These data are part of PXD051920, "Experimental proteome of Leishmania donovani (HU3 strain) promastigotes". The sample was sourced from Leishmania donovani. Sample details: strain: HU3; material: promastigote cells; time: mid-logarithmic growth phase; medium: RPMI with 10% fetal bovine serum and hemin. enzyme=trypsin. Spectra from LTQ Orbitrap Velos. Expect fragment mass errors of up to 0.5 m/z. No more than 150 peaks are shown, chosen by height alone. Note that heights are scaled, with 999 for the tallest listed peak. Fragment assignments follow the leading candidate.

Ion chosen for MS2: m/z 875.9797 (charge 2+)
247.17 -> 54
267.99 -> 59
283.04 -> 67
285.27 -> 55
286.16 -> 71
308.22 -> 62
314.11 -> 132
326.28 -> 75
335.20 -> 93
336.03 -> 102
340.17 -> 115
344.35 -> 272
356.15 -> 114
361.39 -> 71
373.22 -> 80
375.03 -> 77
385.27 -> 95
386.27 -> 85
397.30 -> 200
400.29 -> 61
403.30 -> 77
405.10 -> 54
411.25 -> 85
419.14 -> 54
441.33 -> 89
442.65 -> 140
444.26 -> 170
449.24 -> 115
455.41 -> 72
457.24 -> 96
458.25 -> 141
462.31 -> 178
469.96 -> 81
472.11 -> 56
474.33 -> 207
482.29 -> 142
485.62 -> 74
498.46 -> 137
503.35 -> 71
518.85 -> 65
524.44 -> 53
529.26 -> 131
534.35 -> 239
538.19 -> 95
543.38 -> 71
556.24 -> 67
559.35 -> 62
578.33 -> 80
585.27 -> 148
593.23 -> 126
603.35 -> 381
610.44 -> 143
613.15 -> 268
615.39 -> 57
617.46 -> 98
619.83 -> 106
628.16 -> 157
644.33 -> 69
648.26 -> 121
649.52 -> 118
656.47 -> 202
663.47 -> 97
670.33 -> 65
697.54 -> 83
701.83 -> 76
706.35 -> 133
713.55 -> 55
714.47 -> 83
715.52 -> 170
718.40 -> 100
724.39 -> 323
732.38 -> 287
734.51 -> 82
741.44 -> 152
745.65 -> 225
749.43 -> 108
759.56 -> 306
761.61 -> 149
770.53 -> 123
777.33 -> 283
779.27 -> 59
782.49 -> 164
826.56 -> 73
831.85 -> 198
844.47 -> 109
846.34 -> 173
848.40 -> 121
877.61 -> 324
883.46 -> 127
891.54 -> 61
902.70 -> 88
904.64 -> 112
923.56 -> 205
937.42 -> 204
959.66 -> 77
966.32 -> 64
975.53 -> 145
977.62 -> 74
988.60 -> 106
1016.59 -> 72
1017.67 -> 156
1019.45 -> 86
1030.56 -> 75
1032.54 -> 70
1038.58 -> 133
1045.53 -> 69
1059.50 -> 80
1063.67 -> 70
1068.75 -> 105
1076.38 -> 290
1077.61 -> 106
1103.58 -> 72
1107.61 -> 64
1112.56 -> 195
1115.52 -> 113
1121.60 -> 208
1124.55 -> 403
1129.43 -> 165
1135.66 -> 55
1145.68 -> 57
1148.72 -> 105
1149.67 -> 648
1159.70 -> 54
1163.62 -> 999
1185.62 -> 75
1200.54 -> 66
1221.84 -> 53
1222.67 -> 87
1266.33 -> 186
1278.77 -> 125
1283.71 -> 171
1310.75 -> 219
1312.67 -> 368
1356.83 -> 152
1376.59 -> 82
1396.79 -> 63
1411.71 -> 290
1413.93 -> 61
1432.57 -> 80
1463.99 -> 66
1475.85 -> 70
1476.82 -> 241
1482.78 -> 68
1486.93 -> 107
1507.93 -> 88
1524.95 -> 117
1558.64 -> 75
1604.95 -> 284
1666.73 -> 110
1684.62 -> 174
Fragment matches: 340.17: b3 | 441.33: b4 | 603.35: y5 | 706.35: y12 2+ | 741.44: y6-H2O | 759.56: y6 | 891.54: b8 | 975.53: y8 | 1145.68: y10-H2O | 1148.72: b10 | 1163.62: y10 | 1310.75: y11 | 1376.59: b12 | 1411.71: y12 | 1475.85: b13 | 1524.95: y13 | 1604.95: b14
Peptide call: LLLTFSTDTRPMVEK, high
Modified residues: none; Elemental formula: C78H131N19O24S; Calculated mass: 1749.9335 Da; Intensity explained: 18%; Bonds covered: 11 of 14; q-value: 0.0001